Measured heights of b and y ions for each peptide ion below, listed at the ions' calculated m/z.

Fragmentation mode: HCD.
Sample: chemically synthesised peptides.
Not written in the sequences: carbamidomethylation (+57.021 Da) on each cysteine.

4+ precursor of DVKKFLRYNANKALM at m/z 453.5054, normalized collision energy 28
150.058	100 <y1>
215.103	7 <b2>
263.142	15 <y2>
343.198	3 <b3>
388.889	6 <b9^3+>
412.568	3 <b10^3+>
447.576	8 <y11^3+>
450.582	6 <b11^3+>
462.274	12 <y4>
493.281	5 <b12^3+>
516.960	56 <b13^3+>
532.973	35 <y13^3+>
540.785	4 <y9^2+>
554.654	60 <b14^3+>
565.996	7 <y14^3+>
576.317	13 <y5>
582.830	26 <b9^2+>
597.327	16 <y10^2+>
618.348	17 <b10^2+>
618.361	17 <b5>
647.354	5 <y6>
670.861	12 <y11^2+>
675.370	22 <b11^2+>
734.908	7 <y12^2+>
739.417	26 <b12^2+>
774.936	25 <b13^2+>

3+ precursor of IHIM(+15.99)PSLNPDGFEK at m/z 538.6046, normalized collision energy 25
147.113	3 <y1>
251.150	7 <b2>
256.138	1 <b4^2+>
276.155	2 <y2>
304.665	1 <b5^2+>
346.666	65 <y6^2+>
348.181	39 <b6^2+>
364.234	5 <b3>
403.688	13 <y7^2+>
404.723	4 <b7^2+>
423.224	1 <y3>
460.230	1 <y8^2+>
461.744	10 <b8^2+>
480.245	11 <y4>
510.271	1 <b9^2+>
511.270	33 <b4>
552.272	4 <y10^2+>
595.272	9 <y5>
608.323	1 <b5>
682.332	1 <y12^2+>
692.325	100 <y6>
695.354	23 <b6>
734.350	1 <b13^2+>
806.368	33 <y7>
808.439	20 <b7>
919.452	12 <y8>
922.482	14 <b8>
1006.484	1 <y9>
1103.537	1 <y10>

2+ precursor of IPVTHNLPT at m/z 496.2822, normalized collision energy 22
120.066	8 <y1>
211.144	6 <b2>
217.118	100 <y2>
310.213	2 <b3>
330.202	3 <y3>
331.685	4 <b6^2+>
388.227	9 <b7^2+>
436.753	12 <b8^2+>
439.740	60 <y8^2+>
548.319	3 <b5>
662.362	23 <b6>
682.352	4 <y6>
775.446	100 <b7>
781.420	13 <y7>
878.473	20 <y8>

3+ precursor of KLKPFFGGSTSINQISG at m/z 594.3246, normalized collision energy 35
163.071	100 <y2>
242.186	23 <b2>
276.155	9 <y3>
370.281	18 <b3>
404.214	3 <y4>
481.777	3 <b9^2+>
532.300	10 <b10^2+>
575.816	62 <b11^2+>
614.402	3 <b5>
632.358	38 <b12^2+>
689.380	42 <b13^2+>
753.409	39 <b14^2+>
761.471	8 <b6>
809.951	3 <b15^2+>
818.492	3 <b7>
962.546	5 <b9>
1150.625	7 <b11>
1263.710	3 <b12>
1377.753	4 <b13>

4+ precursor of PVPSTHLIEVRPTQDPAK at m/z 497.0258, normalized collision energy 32
147.113	31 <y1>
197.128	42 <b2>
218.150	9 <y2>
294.181	5 <b3>
310.164	6 <b6^2+>
315.203	83 <y3>
366.706	2 <b7^2+>
430.230	2 <y4>
482.261	2 <b5>
487.769	4 <b9^2+>
501.947	7 <y13^3+>
506.283	21 <y9^2+>
519.291	2 <b14^3+>
535.630	7 <y14^3+>
557.634	2 <b15^3+>
558.288	1 <y5>
564.641	9 <y15^3+>
570.804	7 <y10^2+>
596.992	100 <y16^3+>
619.320	5 <b6>
627.346	23 <y11^2+>
630.014	4 <y17^3+>
683.888	23 <y12^2+>
732.404	1 <b7>
752.418	13 <y13^2+>
756.389	6 <y7>
802.941	10 <y14^2+>
835.947	2 <b15^2+>
846.457	14 <y15^2+>
894.984	1 <y16^2+>
1140.601	1 <y10>
1253.685	2 <y11>
1366.769	1 <y12>

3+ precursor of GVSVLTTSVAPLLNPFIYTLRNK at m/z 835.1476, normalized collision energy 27
147.113	3 <y1>
157.097	8 <b2>
244.129	19 <b3>
261.156	4 <y2>
343.198	20 <b4>
417.257	4 <y3>
456.282	14 <b5>
530.341	2 <y4>
557.329	6 <b6>
576.332	7 <y9^2+>
631.389	6 <y5>
633.354	8 <y10^2+>
689.896	6 <y11^2+>
794.452	13 <y6>
794.964	100 <y13^2+>
830.483	87 <y14^2+>
880.017	44 <y15^2+>
907.536	5 <y7>
915.515	5 <b10>
923.533	49 <y16^2+>
974.057	56 <y17^2+>
1024.581	93 <y18^2+>
1054.604	5 <y8>
1081.123	36 <y19^2+>
1130.657	3 <y20^2+>
1151.657	30 <y9>
1265.700	22 <y10>
1378.784	5 <y11>
1588.921	16 <y13>
1659.958	3 <y14>

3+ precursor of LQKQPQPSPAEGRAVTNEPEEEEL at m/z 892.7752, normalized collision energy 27
132.102	19 <y1>
242.150	21 <b2>
261.145	6 <y2>
370.245	8 <b3>
454.253	10 <b8^2+>
498.303	40 <b4>
745.325	37 <y6>
794.434	23 <b15^2+>
844.958	9 <b16^2+>
901.979	26 <b17^2+>
966.500	100 <b18^2+>
1079.548	29 <b20^2+>
1144.069	37 <b21^2+>
1208.591	43 <b22^2+>
1273.112	10 <b23^2+>

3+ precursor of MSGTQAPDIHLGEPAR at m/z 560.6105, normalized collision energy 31
172.108	2 <y3^2+>
175.119	9 <y1>
219.080	26 <b2>
276.101	6 <b3>
343.209	28 <y3>
377.149	2 <b4>
390.212	23 <y7^2+>
446.754	34 <y8^2+>
472.251	5 <y4>
504.267	6 <y9^2+>
505.208	1 <b5>
529.273	59 <y5>
552.793	100 <y10^2+>
588.312	61 <y11^2+>
642.357	55 <y6>
652.341	10 <y12^2+>
702.865	8 <y13^2+>
731.376	39 <y14^2+>
753.356	2 <b15^2+>
774.892	23 <y15^2+>
779.416	34 <y7>
892.500	15 <y8>
1007.527	9 <y9>
1104.580	75 <y10>
1175.617	16 <y11>